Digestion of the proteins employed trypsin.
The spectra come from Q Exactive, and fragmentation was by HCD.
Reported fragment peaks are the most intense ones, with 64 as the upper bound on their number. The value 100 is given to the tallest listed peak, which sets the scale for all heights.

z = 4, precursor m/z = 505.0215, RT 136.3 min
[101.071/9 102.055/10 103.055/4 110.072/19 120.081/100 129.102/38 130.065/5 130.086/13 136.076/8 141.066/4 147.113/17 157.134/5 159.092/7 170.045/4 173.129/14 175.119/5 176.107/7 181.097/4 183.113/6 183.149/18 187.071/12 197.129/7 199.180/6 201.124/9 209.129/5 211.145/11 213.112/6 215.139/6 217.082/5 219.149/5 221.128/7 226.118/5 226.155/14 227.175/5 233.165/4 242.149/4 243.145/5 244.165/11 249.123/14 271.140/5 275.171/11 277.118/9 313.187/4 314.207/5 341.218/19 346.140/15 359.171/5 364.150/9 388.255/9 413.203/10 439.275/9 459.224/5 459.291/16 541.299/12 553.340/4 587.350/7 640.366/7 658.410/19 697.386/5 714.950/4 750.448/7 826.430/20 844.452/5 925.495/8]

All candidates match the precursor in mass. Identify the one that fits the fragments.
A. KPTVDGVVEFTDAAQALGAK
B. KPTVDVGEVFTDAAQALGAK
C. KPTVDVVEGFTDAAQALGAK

The answer is B. Matching b and y ions: 10 for A, 12 for B and 10 for C.

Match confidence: 99%
Peak identities:
- y1, 147.113
- y3, 275.171
- y4, 388.255
- y5, 459.291
- y6, 587.350
- y9, 844.452
- b2, 226.155
- b5, 541.299
- b6, 640.366
- b7, 697.386
- b8, 826.430
- b9, 925.495
- y1-H2O, 129.102
- y1-NH3, 130.086
- y2-NH3, 201.124
- b2-NH3, 209.129
- internal ALG, 242.149
- internal AAQ, 271.140
- internal QAL, 313.187
- internal FTD-H2O, 346.140
- internal FTD, 364.150
- internal PTVD, 413.203
- imm Q, 101.071
- imm E, 102.055
- imm F, 120.081